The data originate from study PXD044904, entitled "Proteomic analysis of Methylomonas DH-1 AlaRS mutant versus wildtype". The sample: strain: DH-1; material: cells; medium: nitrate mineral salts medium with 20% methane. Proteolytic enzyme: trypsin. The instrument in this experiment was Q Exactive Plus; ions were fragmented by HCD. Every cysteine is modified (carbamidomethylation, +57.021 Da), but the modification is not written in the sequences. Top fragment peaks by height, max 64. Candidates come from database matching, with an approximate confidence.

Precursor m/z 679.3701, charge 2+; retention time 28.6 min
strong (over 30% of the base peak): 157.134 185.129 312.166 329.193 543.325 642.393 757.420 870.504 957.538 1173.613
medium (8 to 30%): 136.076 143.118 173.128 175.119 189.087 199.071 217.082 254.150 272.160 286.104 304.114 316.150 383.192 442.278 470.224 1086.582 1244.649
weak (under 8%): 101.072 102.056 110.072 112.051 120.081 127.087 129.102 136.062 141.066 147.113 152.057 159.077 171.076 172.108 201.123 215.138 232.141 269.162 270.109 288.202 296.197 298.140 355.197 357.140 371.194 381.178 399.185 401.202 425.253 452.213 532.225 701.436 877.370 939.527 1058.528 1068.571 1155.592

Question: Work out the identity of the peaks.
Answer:
- 757.420: y7
- 329.193: y3
- 642.393: y6
- 957.538: y9
- 543.325: y5
- 185.129: b2
- 157.134: a2
- 1173.613: y11
- 870.504: y8
- 312.166: y3-NH3
- 217.082: internal SE
- 442.278: y4
- 175.119: y1
- 286.104: internal SES-H2O
- 254.150: b3-H2O
- 304.114: internal SES
- 272.160: b3
- 1086.582: y10
- 189.087: internal SE-CO
- 1244.649: y12
- 316.150: internal SID
- 199.071: internal SE-H2O
- 470.224: b5-H2O
- 173.128: internal SI-CO
- 383.192: b4-H2O
- 201.123: internal SI
- 159.077: internal AS
- 102.056: imm E
- 232.141: y2
- 298.140: internal SID-H2O
- 1155.592: y11-H2O
- 141.066: internal AS-H2O
- 215.138: internal TL
- 425.253: y4-NH3
- 1068.571: y10-H2O
- 939.527: y9-H2O
- 401.202: b4

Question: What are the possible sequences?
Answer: LASESIDVTLPGR
Confidence: 99%

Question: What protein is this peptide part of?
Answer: Phenylalanine--tRNA ligase alpha subunit (pheS, A0A177N534, Methylomonas koyamae), residues 88 to 100.

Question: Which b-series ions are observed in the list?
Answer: b2, b3 and b4.

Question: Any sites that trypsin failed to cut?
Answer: Zero.